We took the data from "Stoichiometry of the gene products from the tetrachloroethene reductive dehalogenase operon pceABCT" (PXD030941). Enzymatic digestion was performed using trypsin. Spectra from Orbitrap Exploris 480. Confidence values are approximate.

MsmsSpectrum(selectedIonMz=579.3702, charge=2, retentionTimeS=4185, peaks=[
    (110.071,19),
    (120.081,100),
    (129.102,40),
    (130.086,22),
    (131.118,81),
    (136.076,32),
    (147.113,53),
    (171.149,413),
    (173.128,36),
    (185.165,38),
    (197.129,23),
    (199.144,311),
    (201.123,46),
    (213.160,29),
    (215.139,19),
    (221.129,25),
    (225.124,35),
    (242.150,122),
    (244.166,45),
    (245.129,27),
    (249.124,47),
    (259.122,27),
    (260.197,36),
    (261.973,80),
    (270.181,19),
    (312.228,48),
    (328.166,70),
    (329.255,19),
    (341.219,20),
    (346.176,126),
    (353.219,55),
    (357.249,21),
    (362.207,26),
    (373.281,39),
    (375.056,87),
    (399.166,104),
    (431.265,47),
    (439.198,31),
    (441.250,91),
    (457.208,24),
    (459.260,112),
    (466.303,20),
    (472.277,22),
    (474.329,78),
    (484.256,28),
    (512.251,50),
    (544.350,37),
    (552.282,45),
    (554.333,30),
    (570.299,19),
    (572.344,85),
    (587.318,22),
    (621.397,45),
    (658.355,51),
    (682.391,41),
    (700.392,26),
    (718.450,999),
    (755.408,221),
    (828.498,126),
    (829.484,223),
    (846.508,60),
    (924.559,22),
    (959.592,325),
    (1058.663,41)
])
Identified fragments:
147.113 → y1 +K
260.197 → y2 +L
373.281 → y3 +I
474.329 → y4 +T
621.397 → y5 +F
718.450 → y6 +P
846.508 → y7 +Q
959.592 → y8 +L
1058.663 → y9 +V
199.144 → b2 +VV
312.228 → b3 +L
129.102 → y1-H2O
130.086 → y1-NH3
828.498 → y7-H2O
829.484 → y7-NH3
171.149 → a2
185.165 → internal VL-CO
197.129 → internal TI-H2O
213.160 → internal VL
215.139 → internal TI
221.129 → internal FT-CO
242.150 → internal LQ
245.129 → internal PF
249.124 → internal FT
328.166 → internal PFT-H2O
341.219 → internal VLQ
346.176 → internal PFT
362.207 → internal FTI
459.260 → internal PFTI
572.344 → internal PFTIL
120.081 → Imm-F
Rank 1: VVLQPFTILK
Conf.: 0.99
PTMs: none | Formula: C57H96N12O13 | Precursor mass error: +3.3 ppm | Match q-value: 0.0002 | Specificity: one end was not made by the enzyme | Stretches of unproven order: none